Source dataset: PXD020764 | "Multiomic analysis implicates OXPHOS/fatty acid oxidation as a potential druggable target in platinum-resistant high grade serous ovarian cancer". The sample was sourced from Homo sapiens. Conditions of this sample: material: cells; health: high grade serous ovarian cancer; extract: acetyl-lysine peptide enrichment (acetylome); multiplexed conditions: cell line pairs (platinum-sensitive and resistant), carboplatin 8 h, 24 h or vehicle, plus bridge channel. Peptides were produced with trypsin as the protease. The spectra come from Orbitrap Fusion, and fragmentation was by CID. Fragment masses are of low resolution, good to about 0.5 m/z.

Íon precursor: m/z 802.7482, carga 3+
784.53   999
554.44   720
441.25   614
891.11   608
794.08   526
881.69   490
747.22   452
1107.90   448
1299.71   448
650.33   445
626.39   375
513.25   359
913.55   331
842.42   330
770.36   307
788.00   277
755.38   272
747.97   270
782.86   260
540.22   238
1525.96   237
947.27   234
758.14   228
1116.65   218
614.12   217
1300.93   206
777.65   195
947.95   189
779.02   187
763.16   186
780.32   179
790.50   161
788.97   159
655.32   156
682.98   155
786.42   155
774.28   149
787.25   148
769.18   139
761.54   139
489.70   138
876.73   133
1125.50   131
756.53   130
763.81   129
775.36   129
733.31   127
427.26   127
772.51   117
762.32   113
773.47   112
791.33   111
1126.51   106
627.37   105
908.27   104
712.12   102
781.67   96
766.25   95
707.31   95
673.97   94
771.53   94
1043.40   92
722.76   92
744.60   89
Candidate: [TMT6plex]-RTPAPEPEPC[Carbamidomethyl]EASELPAK[Acetyl]R - firm
Mods: a TMT 6/10/11-plex tag on the N-terminus, carbamidomethylation on C10 and acetylation on K18
Molecular formula: C100[13C]4H169N28[15N]O34S
Monoisotopic mass: 2405.2212 Da
Mass error: +0.7 ppm
Share of listed intensity explained: 48%
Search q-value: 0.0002
Precursor neutral mass: 2405.223 Da
Order not fixed by the main ion series: R1-A4, P5-E6, P7-E8, P9-C10, P16-K18
Annotation: y(4) = 513.25, y(5) = 626.39, y(6) = 755.38, y(7) = 842.42, y(8) = 913.55, y(11) = 1299.71, y(11)²⁺ = 650.33, y(13) = 1525.96, y(13)²⁺ = 763.81, y(15)²⁺ = 876.73, b(4) = 655.32, b(6) = 881.69, b(6)²⁺ = 441.25, b(8)²⁺ = 554.44, b(10)²⁺ = 682.98, b(11)²⁺ = 747.22, b(12)²⁺ = 782.86, b(14)²⁺ = 891.11, b(15)²⁺ = 947.95, b(18)²⁺ = 1116.65, b(10)-H2O²⁺ = 673.97, y(5) 13C = 627.37, y(6) 13C = 756.53